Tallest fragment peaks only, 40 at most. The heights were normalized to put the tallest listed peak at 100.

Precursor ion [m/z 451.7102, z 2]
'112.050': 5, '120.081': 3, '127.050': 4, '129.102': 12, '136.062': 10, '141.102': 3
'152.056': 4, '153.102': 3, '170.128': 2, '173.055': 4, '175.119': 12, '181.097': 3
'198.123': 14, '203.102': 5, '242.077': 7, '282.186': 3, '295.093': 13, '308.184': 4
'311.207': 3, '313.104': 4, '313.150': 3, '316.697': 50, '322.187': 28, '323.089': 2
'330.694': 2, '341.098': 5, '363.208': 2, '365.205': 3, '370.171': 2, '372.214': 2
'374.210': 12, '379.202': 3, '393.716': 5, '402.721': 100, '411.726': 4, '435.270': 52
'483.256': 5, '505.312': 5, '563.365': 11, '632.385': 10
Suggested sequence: GDS[+79.9663]KIFR (prob. 0.99)
Modified residues: phosphorylation on S3 | Molecular formula: C36H60N11O14P | Precursor error: -0.0 ppm | Residues the ladder does not order: G1-D2
Fragment assignments: 120.081 imm(F), 173.055 b_2+, 175.119 y_1+, 242.077 b_3-H3PO4+, 282.186 y_4++, 316.697 y_5-H3PO4++, 322.187 y_2+, 370.171 b_4-H3PO4+, 374.210 y_6-H3PO4++, 402.721 prec-H3PO4++, 435.270 y_3+, 483.256 b_5-H3PO4+, 563.365 y_4+, 632.385 y_5-H3PO4+

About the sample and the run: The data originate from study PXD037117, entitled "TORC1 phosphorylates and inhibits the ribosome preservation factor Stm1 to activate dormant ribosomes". The study covers Saccharomyces cerevisiae and Homo sapiens. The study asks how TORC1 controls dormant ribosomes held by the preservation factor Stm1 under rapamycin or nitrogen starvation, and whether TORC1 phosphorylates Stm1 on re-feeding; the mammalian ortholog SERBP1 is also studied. Sample conditions: extract: phosphopeptides (Fe(III)-IMAC enrichment). These spectra were measured on Orbitrap Fusion Lumos.